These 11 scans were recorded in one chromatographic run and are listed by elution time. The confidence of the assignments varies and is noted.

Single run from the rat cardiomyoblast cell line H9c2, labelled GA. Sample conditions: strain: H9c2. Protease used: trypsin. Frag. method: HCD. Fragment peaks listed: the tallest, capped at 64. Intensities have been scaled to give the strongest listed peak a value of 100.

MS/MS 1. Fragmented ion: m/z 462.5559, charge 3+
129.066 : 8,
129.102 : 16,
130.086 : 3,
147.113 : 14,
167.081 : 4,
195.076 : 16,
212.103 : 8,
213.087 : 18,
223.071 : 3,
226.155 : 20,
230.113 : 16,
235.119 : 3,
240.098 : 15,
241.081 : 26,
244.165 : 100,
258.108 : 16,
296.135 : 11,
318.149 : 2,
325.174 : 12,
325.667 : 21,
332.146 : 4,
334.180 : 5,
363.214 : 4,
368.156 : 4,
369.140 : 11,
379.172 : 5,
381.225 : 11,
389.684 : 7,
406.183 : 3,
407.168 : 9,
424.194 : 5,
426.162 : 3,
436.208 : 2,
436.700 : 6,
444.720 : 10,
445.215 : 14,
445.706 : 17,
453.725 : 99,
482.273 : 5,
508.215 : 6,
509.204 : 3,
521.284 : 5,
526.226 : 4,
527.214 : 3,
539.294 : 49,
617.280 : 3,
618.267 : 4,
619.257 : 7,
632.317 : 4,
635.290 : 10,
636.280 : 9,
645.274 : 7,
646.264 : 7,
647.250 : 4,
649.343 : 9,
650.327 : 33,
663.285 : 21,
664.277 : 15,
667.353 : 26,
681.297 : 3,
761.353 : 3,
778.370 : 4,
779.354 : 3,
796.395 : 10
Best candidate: not identified
Observed mass: 1384.646 Da

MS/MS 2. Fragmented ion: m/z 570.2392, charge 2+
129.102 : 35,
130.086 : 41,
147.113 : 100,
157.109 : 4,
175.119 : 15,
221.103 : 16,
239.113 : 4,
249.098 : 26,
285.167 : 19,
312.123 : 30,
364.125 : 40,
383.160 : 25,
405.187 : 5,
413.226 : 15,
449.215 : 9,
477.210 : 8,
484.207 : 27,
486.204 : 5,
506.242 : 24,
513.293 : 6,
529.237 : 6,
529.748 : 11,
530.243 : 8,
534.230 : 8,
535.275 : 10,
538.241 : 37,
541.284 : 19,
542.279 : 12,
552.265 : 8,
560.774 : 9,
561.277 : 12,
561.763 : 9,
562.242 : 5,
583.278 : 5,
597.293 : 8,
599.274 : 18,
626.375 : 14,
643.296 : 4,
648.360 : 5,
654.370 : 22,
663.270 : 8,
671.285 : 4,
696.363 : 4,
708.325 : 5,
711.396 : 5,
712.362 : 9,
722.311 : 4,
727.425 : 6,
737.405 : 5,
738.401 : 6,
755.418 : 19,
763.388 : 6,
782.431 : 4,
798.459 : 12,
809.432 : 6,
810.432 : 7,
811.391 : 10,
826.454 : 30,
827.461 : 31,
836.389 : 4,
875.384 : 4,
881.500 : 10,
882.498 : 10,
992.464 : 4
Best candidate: [-17.0265]-QHDLGHM[+15.9949]M[+15.9949]R
Estimated confidence: fairly confident, 90%
PTMs: cyclisation to pyroglutamate on the N-terminus, oxidation on M7 and oxidation on M8
Theoretical neutral mass: 1138.4648 Da
Mass error: -0.8 ppm
Bond coverage: 6 of 8
Observed mass: 1138.464 Da
Peaks accounted for: y1-H2O at 157.11; y1 at 175.12; a2 at 221.10; b2 at 249.10; b3 at 364.13; a4 at 449.22; b4 at 477.21; b5 at 534.23; precursor-CH4SO++ at 538.24; y5-CH4SO at 599.27; a6 at 643.30; y5 at 663.27; b6 at 671.29

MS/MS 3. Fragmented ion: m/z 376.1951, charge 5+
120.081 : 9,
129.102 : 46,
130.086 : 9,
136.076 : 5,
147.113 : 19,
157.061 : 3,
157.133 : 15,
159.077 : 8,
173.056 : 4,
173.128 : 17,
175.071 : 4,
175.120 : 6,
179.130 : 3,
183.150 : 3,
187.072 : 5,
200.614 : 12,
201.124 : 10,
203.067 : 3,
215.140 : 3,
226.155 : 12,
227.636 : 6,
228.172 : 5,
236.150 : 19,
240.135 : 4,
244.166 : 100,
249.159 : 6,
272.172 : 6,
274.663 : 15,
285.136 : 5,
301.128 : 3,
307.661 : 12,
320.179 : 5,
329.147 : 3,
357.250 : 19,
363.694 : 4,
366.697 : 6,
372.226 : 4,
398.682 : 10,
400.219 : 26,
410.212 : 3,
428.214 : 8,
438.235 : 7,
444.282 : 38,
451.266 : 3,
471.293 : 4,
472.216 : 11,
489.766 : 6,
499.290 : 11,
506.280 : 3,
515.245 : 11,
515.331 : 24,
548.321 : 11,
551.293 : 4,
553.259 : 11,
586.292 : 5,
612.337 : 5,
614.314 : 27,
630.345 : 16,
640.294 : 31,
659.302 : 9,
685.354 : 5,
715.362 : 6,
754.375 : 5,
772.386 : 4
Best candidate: no reliable match
Observed mass: 1875.939 Da

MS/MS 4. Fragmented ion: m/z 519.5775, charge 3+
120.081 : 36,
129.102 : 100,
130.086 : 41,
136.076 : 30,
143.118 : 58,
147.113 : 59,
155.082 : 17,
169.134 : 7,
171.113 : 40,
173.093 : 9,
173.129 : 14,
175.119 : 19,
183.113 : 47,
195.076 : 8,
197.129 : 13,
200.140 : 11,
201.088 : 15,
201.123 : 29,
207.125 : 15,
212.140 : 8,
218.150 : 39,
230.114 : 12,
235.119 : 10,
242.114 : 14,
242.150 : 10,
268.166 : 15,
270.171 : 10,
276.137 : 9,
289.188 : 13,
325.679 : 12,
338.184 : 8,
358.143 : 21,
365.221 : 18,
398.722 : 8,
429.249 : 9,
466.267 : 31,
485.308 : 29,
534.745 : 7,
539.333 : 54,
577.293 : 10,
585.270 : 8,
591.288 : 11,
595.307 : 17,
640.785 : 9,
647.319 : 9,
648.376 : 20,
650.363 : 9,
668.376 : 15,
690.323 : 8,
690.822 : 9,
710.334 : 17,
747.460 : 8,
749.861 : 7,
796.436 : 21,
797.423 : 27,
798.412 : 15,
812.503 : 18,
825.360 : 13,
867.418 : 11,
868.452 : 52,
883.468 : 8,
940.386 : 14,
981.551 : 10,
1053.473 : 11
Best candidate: EVM[+15.9949]KLDDDETFAK
Estimated confidence: confident, 99%
PTMs: oxidation on M3
Theoretical neutral mass: 1555.7076 Da
Mass error: +2.0 ppm
Bond coverage: 10 of 12
Observed mass: 1555.711 Da
Peaks accounted for: immonium F at 120.08; y1-H2O at 129.10; y1-NH3 at 130.09; y1 at 147.11; y3++ at 183.11; y2-H2O at 200.14; a2 at 201.12; y2 at 218.15; b3-H2O at 358.14; y3 at 365.22; y4 at 466.27; y5-H2O at 577.29; y10++ at 591.29; y5 at 595.31; y6 at 710.33; y7 at 825.36; y8 at 940.39; y9 at 1053.47

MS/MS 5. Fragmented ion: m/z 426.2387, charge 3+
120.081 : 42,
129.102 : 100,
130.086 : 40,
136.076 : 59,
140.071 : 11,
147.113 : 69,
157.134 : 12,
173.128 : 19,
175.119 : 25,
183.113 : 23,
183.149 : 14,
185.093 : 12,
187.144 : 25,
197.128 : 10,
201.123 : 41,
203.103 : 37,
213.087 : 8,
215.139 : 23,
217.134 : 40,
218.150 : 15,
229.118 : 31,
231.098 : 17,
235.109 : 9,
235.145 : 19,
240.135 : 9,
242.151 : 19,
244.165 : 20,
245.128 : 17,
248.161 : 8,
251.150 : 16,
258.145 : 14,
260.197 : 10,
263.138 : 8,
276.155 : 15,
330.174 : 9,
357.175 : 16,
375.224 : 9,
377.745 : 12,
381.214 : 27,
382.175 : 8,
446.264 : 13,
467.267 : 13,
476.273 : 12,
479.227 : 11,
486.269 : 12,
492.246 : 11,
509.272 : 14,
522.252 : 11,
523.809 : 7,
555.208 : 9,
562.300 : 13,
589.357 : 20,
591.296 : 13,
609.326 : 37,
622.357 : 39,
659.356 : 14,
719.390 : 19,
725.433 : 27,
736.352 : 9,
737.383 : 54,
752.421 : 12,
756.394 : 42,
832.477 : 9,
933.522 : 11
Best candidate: TEITLKDDLTK
Estimated confidence: confident, 99%
PTMs: none
Theoretical neutral mass: 1275.6922 Da
Mass error: +1.6 ppm
Bond coverage: 8 of 10
Observed mass: 1275.694 Da
Peaks accounted for: y1-H2O at 129.10; y1-NH3 at 130.09; y1 at 147.11; a2 at 203.10; b2-H2O at 213.09; b2 at 231.10; y2 at 248.16; y8++ at 467.27; y4 at 476.27; y9++ at 523.81; y5 at 591.30; y6 at 719.39; y7 at 832.48; y8 at 933.52
Likely co-fragmented peptide: LDLQYAK, charge 2, m/z 425.74; its peaks: y2 at 218.15; b2 at 229.12; y3 at 381.21; y4 at 509.27; y5 at 622.36; y6 at 737.38

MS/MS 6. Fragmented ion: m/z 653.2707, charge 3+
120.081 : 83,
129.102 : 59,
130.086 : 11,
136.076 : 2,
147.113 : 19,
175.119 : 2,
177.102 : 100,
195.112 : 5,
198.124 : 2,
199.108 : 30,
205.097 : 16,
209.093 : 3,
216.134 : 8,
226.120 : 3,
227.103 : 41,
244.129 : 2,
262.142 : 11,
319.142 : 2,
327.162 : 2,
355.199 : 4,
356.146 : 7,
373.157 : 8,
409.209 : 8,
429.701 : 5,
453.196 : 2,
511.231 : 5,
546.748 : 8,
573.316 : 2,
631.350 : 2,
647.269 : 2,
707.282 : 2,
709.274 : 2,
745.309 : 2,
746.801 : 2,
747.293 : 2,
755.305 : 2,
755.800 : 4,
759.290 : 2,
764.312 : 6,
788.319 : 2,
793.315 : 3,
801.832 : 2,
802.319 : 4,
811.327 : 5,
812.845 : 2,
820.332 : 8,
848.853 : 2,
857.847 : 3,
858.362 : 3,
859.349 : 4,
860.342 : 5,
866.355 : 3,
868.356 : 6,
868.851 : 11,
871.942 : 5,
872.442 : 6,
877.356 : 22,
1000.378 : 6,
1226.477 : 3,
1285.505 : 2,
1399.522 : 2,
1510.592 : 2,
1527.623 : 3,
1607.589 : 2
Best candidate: no peptide assigned
Observed mass: 1956.790 Da

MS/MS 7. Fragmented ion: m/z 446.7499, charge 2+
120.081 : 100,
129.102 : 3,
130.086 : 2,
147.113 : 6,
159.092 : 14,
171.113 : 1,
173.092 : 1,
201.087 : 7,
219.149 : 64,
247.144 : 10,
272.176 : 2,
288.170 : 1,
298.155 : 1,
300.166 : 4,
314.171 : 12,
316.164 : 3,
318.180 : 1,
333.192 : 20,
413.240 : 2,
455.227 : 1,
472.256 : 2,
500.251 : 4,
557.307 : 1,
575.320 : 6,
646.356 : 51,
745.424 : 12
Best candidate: FVAELWK
Estimated confidence: leaning, 80%
Observed mass: 891.485 Da
Peaks accounted for: immonium F at 120.08; y1-H2O at 129.10; y1-NH3 at 130.09; y1 at 147.11; immonium W at 159.09; VA internal at 171.11; AE-CO internal at 173.09; AE internal at 201.09; a2 at 219.15; b2 at 247.14; AEL internal at 314.17; y2-NH3 at 316.16; b3 at 318.18; y2 at 333.19; VAEL internal at 413.24; AELW internal at 500.25; y4-H2O at 557.31; y4 at 575.32; y5 at 646.36; y6 at 745.42

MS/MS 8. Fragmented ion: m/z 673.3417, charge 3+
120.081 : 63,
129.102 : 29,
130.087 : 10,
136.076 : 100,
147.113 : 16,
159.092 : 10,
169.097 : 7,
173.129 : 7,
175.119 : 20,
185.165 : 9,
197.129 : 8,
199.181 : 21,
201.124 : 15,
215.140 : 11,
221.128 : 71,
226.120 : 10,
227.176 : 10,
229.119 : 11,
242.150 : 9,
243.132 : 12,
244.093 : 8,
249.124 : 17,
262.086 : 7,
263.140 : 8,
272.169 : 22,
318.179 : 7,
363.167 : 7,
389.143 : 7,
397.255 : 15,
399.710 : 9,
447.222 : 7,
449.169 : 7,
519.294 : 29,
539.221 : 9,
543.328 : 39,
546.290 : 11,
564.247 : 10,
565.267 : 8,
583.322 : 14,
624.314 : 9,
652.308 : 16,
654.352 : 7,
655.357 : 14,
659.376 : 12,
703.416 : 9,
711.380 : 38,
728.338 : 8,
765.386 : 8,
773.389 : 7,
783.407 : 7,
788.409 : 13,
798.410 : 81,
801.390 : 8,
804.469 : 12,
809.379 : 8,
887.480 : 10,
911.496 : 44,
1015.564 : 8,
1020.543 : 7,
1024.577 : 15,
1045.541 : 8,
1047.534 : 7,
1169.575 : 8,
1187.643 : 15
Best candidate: none found
Observed mass: 2017.003 Da

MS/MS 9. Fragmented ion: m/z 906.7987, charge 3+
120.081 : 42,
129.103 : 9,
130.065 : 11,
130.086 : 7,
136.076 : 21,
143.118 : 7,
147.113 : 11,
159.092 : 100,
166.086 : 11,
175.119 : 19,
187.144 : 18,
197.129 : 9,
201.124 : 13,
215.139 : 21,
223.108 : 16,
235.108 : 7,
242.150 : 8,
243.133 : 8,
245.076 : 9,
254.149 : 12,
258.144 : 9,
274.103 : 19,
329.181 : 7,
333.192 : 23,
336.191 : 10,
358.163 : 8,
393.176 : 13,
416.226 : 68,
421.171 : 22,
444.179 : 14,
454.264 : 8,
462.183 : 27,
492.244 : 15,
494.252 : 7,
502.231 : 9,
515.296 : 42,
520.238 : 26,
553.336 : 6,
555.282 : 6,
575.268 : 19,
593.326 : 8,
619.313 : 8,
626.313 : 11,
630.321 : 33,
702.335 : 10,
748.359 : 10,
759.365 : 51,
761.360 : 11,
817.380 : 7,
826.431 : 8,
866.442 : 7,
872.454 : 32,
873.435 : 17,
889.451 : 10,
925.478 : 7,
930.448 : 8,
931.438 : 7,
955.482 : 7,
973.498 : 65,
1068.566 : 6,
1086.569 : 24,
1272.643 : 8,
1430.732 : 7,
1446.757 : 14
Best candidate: VGLTTVLNSGFLDEWLTLEDVPSGR
Estimated confidence: fairly confident, 90%
PTMs: none
Theoretical neutral mass: 2717.3912 Da
Mass error: -6.2 ppm
Bond coverage: 9 of 24
Observed mass: 2717.374 Da
Peaks accounted for: immonium F at 120.08; a2 at 129.10; immonium W at 159.09; y1 at 175.12; LT-CO internal at 187.14; VP internal at 197.13; TV internal at 201.12; LT internal at 215.14; LE internal at 243.13; DE internal at 245.08; LDE internal at 358.16; y4 at 416.23; b5-H2O at 454.26; y5 at 515.30; b6-H2O at 553.34; y6 at 630.32; y7 at 759.37; y8 at 872.45; y9-H2O at 955.48; y9 at 973.50; y10-H2O at 1068.57; y10 at 1086.57; b14 at 1446.76

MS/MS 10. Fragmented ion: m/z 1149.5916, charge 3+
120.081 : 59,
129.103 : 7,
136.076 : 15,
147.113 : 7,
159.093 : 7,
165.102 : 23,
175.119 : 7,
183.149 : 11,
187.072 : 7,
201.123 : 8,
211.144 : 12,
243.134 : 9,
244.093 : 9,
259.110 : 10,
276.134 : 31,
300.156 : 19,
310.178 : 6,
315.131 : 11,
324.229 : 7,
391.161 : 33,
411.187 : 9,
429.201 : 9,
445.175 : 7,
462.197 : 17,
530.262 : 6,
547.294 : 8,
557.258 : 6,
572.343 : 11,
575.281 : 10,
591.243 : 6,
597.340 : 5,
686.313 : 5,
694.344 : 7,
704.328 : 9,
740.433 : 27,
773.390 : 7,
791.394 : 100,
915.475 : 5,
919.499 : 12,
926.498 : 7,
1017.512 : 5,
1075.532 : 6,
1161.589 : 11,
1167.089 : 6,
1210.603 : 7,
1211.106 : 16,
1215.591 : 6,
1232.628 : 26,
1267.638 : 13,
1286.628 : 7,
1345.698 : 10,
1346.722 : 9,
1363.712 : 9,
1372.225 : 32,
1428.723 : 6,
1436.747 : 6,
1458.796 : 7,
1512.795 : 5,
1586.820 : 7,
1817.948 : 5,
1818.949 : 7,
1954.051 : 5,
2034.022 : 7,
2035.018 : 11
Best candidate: FQDALEPLLSWLTDTEELIANQKPPSAEYK
Estimated confidence: fairly confident, 90%
PTMs: none
Theoretical neutral mass: 3445.7293 Da
Mass error: +6.9 ppm
Bond coverage: 18 of 29
Observed mass: 3445.753 Da
Peaks accounted for: immonium F at 120.08; y1-H2O at 129.10; immonium Y at 136.08; y1 at 147.11; immonium W at 159.09; PL-CO internal at 183.15; DA internal at 187.07; LS internal at 201.12; PL internal at 211.14; LE internal at 243.13; QD internal at 244.09; b2-NH3 at 259.11; b2 at 276.13; DAL internal at 300.16; y2 at 310.18; QDA internal at 315.13; PLL internal at 324.23; b3 at 391.16; DALE internal at 429.20; b4-NH3 at 445.18; b4 at 462.20; b5 at 575.28; PLLSW internal at 597.34; b6-H2O at 686.31; y6 at 694.34; b6 at 704.33; y7-H2O at 773.39; y7 at 791.39; y8 at 919.50; y18++ at 1017.51; y10 at 1161.59; y20++ at 1167.09; y21++ at 1210.60; y21++ M+1 at 1211.11; y11-NH3 at 1215.59; y11 at 1232.63; y12 at 1345.70; y24-NH3++ at 1363.71; y24++ at 1372.23; y25++ at 1436.75; y13 at 1458.80; y16 at 1817.95; y16 M+1 at 1818.95; y18 at 2034.02; y18 M+1 at 2035.02

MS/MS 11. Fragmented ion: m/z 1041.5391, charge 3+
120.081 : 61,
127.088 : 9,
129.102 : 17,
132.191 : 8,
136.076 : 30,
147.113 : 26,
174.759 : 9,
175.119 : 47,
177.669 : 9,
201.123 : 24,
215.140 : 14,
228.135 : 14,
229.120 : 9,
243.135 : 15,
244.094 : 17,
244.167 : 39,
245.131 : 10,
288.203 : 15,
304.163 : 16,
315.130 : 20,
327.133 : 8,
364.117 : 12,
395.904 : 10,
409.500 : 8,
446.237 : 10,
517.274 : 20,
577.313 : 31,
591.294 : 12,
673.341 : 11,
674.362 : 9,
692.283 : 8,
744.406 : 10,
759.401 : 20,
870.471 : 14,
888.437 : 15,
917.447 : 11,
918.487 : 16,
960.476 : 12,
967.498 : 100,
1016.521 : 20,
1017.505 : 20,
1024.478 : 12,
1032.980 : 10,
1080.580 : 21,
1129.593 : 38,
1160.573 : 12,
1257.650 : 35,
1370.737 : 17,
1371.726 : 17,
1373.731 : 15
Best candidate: not identified
Observed mass: 3121.595 Da